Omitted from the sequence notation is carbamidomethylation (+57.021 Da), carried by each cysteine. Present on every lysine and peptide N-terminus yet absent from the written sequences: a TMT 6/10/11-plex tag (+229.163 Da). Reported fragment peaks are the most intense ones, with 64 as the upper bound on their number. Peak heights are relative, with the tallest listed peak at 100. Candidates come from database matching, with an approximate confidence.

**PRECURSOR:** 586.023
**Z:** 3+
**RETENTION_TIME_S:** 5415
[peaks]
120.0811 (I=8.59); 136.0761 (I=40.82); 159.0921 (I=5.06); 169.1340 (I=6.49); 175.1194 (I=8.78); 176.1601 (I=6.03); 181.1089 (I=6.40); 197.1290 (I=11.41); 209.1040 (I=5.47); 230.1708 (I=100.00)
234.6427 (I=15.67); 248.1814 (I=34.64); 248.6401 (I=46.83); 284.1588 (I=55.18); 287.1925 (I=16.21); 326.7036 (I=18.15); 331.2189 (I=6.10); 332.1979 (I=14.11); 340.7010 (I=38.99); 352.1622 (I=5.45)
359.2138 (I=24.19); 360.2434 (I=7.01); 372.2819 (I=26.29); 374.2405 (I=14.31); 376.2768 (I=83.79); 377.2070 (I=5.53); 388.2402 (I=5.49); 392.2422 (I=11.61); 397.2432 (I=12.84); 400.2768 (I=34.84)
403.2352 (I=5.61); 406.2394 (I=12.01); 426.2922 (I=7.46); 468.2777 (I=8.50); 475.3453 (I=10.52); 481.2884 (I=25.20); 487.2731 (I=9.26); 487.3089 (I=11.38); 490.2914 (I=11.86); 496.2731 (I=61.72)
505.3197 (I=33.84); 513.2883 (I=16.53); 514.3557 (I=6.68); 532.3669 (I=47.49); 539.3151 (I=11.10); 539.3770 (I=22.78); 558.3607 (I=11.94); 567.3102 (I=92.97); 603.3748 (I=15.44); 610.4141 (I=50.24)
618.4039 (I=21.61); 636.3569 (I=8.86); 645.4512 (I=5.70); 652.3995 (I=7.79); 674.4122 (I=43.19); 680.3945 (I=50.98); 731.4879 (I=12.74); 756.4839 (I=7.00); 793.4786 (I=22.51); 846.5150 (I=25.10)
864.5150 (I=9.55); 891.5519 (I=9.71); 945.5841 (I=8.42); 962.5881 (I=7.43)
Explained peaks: 376.28 is y(1) | 505.32 is y(2) | 618.40 is y(3) | 731.49 is y(4) | 846.52 is y(5) | 945.58 is y(6) | 377.21 is b(1) | 490.29 is b(2) | 603.37 is b(3) | 674.41 is b(4) | 406.24 is b(5)²⁺ | 513.29 is b(7)²⁺ | 487.31 is y(2)-H2O | 426.29 is b(2)-CH4SO | 539.38 is b(3)-CH4SO | 610.41 is b(4)-CH4SO | 352.16 is internal-HVD | 230.17 is cleaved tag
Proposed sequence: M(ox)LLAHVDLIEK
Assignment confidence: secure
Chemical formula: C74[13C]8H140N16[15N]2O21S | Calculated mass: 1755.0370 Da | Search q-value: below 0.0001 | Measured neutral mass: 1755.047 Da | Order taken from the database: none

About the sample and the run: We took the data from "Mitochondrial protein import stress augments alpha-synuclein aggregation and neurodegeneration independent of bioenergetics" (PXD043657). The sample is from Mus musculus. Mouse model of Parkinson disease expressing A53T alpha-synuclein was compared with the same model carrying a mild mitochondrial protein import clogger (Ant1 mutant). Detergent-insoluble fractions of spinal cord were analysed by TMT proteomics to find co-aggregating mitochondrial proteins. Conditions of this sample: material: spinal cord, Triton X-100 insoluble fraction; extract: 0.5% Triton X-100 insoluble fraction. Enzyme: trypsin. Instrument for these spectra: Orbitrap Fusion Lumos.